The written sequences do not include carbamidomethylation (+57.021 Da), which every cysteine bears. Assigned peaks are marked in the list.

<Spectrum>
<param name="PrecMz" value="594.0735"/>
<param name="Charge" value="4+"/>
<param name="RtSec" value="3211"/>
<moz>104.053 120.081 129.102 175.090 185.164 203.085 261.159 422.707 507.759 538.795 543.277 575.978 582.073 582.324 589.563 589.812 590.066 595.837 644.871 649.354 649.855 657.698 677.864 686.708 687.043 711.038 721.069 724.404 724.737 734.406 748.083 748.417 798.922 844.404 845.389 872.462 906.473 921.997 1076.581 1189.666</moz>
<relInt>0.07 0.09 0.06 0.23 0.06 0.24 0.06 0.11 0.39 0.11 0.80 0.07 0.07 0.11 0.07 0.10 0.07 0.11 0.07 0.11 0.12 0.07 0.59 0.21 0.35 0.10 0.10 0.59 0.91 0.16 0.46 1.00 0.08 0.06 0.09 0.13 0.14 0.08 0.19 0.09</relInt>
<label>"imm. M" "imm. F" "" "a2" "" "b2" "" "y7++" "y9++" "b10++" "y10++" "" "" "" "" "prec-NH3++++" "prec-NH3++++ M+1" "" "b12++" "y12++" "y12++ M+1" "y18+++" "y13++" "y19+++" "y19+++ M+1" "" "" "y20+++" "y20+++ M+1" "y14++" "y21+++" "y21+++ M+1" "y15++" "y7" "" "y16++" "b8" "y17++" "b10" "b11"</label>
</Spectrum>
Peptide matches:
1) MAISKVFELGLVAGLGHQEFAR [99%]
Mods: none; Elemental formula: C108H173N29O29S; Theoretical neutral mass: 2372.2675 Da; Precursor error: -1.1 ppm; Matched intensity: 89%; Backbone bonds with an ion: 14 of 21; Residues whose order the peaks leave open: G14-L15, G16-R22

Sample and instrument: Recorded for this sample: run type: standard. The fragments were produced by HCD. The peptides are synthetic standards.